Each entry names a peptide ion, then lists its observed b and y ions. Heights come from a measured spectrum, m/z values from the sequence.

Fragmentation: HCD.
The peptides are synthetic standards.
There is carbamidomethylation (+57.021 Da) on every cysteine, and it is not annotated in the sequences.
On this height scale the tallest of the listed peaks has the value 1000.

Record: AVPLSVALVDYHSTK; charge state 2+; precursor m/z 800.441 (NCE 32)
147.113	171 [y1],
171.113	115 [b2],
248.160	81 [y2],
268.166	170 [b3],
335.193	198 [y3],
381.250	94 [b4],
468.282	262 [b5],
472.251	208 [y4],
517.269	55 [y9++],
566.803	22 [y10++],
567.350	25 [b6],
610.320	111 [y11++],
635.315	284 [y5],
666.862	78 [y12++],
715.388	1000 [y13++],
750.342	316 [y6],
849.410	439 [y7],
962.494	488 [y8],
1033.531	839 [y9],
1132.600	260 [y10],
1219.632	711 [y11],
1332.716	160 [y12],
1429.769	178 [y13]

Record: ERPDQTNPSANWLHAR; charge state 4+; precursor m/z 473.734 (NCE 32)
175.119	166 [y1],
192.111	48 [y3++],
246.156	167 [y2],
248.653	18 [y4++],
249.619	15 [b4++],
286.151	152 [b2],
313.648	41 [b5++],
341.693	30 [y5++],
351.186	261 [y9+++],
364.172	35 [b6++],
383.215	602 [y3],
398.714	76 [y6++],
421.194	17 [b7++],
434.233	136 [y7++],
477.749	266 [y8++],
496.299	327 [y4],
498.231	415 [b4],
526.275	1000 [y9++],
583.297	25 [y10++],
588.296	17 [y15+++],
626.289	438 [b5],
682.378	228 [y5],
727.337	171 [b6],
796.421	228 [y6],
841.380	141 [b7],
859.406	17 [b15++],
867.458	307 [y7],
954.490	338 [y8],
1051.543	20 [y9]

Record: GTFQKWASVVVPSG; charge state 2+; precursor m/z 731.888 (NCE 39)
159.076	17 [b2],
163.071	93 [y2],
260.124	1000 [y3],
359.193	49 [y4],
434.203	41 [b4],
562.298	47 [b5],
748.378	55 [b6],
819.415	39 [b7],
906.447	49 [b8],
1005.515	57 [b9],
1104.584	22 [b10]

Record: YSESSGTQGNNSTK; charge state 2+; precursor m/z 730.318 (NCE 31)
251.103	187 [b2],
449.235	132 [y4],
620.300	610 [y6],
748.358	165 [y7],
906.428	641 [y9],
993.460	811 [y10],
1080.492	1000 [y11],
1209.534	384 [y12]

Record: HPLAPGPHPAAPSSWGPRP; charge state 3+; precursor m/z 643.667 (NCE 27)
116.071	398 [y1],
235.119	406 [b2],
404.217	212 [b8++],
488.262	228 [b10++],
523.780	236 [b11++],
561.788	434 [y11++],
573.314	152 [b6],
755.881	693 [y15++],
791.400	365 [y16++],
807.426	194 [b8],
847.942	474 [y17++],
883.442	432 [y8],
896.468	1000 [y18++],
954.479	233 [y9],
1122.569	374 [y11]

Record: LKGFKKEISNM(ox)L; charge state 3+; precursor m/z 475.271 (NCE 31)
132.102	365 [y1],
242.186	339 [b2],
279.137	140 [y2],
299.208	36 [b3],
351.737	36 [b6++],
393.180	18 [y3],
446.276	41 [b4],
472.800	98 [b8++],
489.768	16 [y8++],
516.316	135 [b9++],
573.338	1000 [b10++],
591.813	68 [y10++],
646.855	165 [b11++],
655.860	96 [y11++],
702.466	33 [b6],
831.509	62 [b7],
944.593	48 [b8]

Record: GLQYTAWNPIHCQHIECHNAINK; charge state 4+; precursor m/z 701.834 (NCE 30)
147.113	69 [y1],
171.113	228 [b2],
261.156	212 [y2],
299.171	293 [b3],
374.240	58 [y3],
445.277	34 [y4],
462.235	44 [b4],
618.301	53 [y10++],
624.298	183 [y15+++],
650.309	64 [b16+++],
662.312	174 [y16+++],
724.339	278 [y17+++],
748.018	311 [y18+++],
749.339	128 [b18+++],
762.346	57 [y12++],
781.701	386 [y19+++],
830.875	383 [y13++],
836.055	337 [y20+++],
887.417	70 [y14++],
935.944	1000 [y15++],
985.452	198 [y8],
992.965	360 [y16++],
1086.005	139 [y17++],
1121.523	152 [y18++],
1172.047	100 [y19++]

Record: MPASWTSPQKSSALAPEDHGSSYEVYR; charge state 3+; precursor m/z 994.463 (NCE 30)
175.119	156 [y1],
229.101	84 [b2],
300.138	283 [b3],
338.182	30 [y2],
387.170	107 [b4],
437.251	117 [y3],
549.254	152 [y9++],
566.293	47 [y4],
573.249	53 [b5],
606.768	115 [y10++],
674.297	41 [b6],
719.815	1000 [y12++],
729.357	54 [y5],
755.334	236 [y13++],
761.329	51 [b7],
811.876	36 [y14++],
816.389	107 [y6],
903.421	150 [y7],
960.442	432 [y8],
986.440	191 [b9],
1097.501	328 [y9],
1111.030	172 [y20++],
1154.546	144 [y21++],
1212.528	119 [y10],
1438.623	466 [y12],
1509.661	111 [y13],
1543.757	101 [b15]

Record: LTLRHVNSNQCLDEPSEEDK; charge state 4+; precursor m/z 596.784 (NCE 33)
147.113	208 [y1],
215.139	77 [b2],
262.140	93 [y2],
352.659	302 [y6++],
388.548	75 [b10+++],
391.182	82 [y3],
417.751	43 [b7++],
461.267	76 [b8++],
484.324	33 [b4],
518.288	357 [b9++],
520.225	40 [y4],
582.318	596 [b10++],
607.257	224 [y5],
621.383	38 [b5],
662.333	250 [b11++],
686.305	88 [y17+++],
704.310	1000 [y6],
720.452	113 [b6],
776.388	152 [b13++],
833.352	131 [y7],
834.494	37 [b7],
948.379	333 [y8],
1035.569	39 [b9],
1163.628	31 [b10]

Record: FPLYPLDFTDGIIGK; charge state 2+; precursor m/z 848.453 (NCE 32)
147.113	276 [y1],
204.134	293 [y2],
245.128	731 [b2],
317.218	251 [y3],
358.213	682 [b3],
487.324	353 [y5],
521.276	217 [b4],
588.319	102 [y11++],
602.351	119 [y6],
669.851	58 [y12++],
703.398	87 [y7],
774.919	48 [y14++],
850.467	179 [y8],
965.494	182 [y9],
993.508	70 [b8],
1078.578	100 [y10],
1175.631	1000 [y11],
1266.604	65 [b11],
1338.694	177 [y12],
1451.778	97 [y13]

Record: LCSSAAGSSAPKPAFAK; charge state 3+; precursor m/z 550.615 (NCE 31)
147.113	183 [y1],
183.113	66 [y3++],
218.150	108 [y2],
274.122	455 [b2],
361.154	48 [b3],
365.218	55 [y3],
379.732	81 [y7++],
415.250	34 [y8++],
436.255	17 [y4],
448.186	7 [b4],
458.766	41 [y9++],
502.282	67 [y10++],
519.223	8 [b5],
530.793	274 [y11++],
533.308	371 [y5],
566.311	508 [y12++],
590.260	12 [b6],
601.830	351 [y13++],
645.346	363 [y14++],
647.282	14 [b7],
661.403	35 [y6],
688.862	1000 [y15++],
752.367	11 [b16++],
758.456	523 [y7],
768.877	325 [y16++],
829.493	145 [y8],
916.525	194 [y9],
1003.557	124 [y10],
1060.579	307 [y11],
1131.616	144 [y12],
1202.653	36 [y13],
1289.685	23 [y14]

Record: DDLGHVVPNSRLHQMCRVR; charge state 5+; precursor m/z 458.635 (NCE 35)
175.119	619 [y1],
231.061	73 [b2],
274.187	24 [y2],
361.183	15 [y5++],
425.213	54 [y6++],
448.236	69 [y10+++],
480.916	32 [b13+++],
486.251	123 [y11+++],
493.742	33 [y7++],
518.602	1000 [y12+++],
538.226	24 [b5],
550.284	23 [y8++],
551.624	326 [y13+++],
584.647	309 [y14+++],
649.341	60 [y16+++],
652.341	21 [b12++],
720.871	39 [b13++],
721.360	46 [y5],
777.399	122 [y12++]

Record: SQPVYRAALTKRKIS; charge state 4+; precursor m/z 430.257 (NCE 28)
106.050	13 [y1],
216.098	101 [b2],
219.134	4 [y2],
316.216	3 [y5++],
347.229	2 [y3],
366.740	7 [y6++],
381.916	2 [y10+++],
412.219	4 [b4],
423.282	3 [y7++],
436.270	12 [y11+++],
469.293	18 [y12+++],
494.319	3 [y9++],
501.644	1000 [y13+++],
503.330	5 [y4],
538.326	7 [b14+++],
572.370	2 [y10++],
631.425	9 [y5],
653.901	62 [y11++],
703.436	46 [y12++],
732.473	13 [y6],
845.557	3 [y7]